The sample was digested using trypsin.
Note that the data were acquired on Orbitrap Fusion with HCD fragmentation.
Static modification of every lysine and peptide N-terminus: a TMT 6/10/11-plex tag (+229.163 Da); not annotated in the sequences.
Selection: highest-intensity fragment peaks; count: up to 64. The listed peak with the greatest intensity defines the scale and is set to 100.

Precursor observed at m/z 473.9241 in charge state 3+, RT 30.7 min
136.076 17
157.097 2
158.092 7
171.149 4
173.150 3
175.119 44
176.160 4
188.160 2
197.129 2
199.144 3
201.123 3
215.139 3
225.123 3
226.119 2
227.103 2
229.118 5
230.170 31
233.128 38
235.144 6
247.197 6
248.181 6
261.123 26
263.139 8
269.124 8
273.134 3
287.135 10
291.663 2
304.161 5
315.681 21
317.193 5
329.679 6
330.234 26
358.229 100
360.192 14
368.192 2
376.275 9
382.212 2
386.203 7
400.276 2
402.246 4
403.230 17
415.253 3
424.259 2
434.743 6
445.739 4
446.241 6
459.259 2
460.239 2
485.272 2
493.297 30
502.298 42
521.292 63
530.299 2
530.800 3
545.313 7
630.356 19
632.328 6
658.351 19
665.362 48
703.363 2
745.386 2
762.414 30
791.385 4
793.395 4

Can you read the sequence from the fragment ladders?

The precursor ion at m/z 473.9241 carries charge 3+, so its neutral mass is 1418.750 Da.

y-ion series, C-terminus onward, starting at 19.018 (water plus a proton):
y1 175.119: +156.101 = R
y2 304.161: +129.042 = E
y3 403.230: +99.069 = V
y4 502.298: +99.068 = V
y5 665.362: +163.064 = Y
y6 762.414: +97.052 = P
Beyond the last y ion, up to the whole peptide (MH+): 657.34 = a gap of unknown composition

b ions: N-terminus first, starting mass one proton (1.007):
b1 358.229: +357.222 = Q with the terminal +229.16
b2 521.292: +163.063 = Y
b3 658.351: +137.059 = H

The sequence assigned to this spectrum is QYHPYVVER, and its computed mass is 1418.751 Da.

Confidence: 99%
Annotation:
136.08,imm Y
158.09,y1-NH3
171.15,internal VV-CO
175.12,y1
199.14,internal VV
201.12,internal VE-CO
229.12,internal VE
230.17,intact tag
233.13,internal PY-CO
235.14,internal YV-CO
261.12,internal PY
263.14,internal YV
287.14,y2-NH3
304.16,y2
329.68,b3++
330.23,a1
358.23,b1
360.19,internal PYV
386.20,y3-NH3
403.23,y3
459.26,internal PYVV
485.27,y4-NH3
493.30,a2
502.30,y4
521.29,b2
630.36,a3
658.35,b3
665.36,y5
745.39,y6-NH3
762.41,y6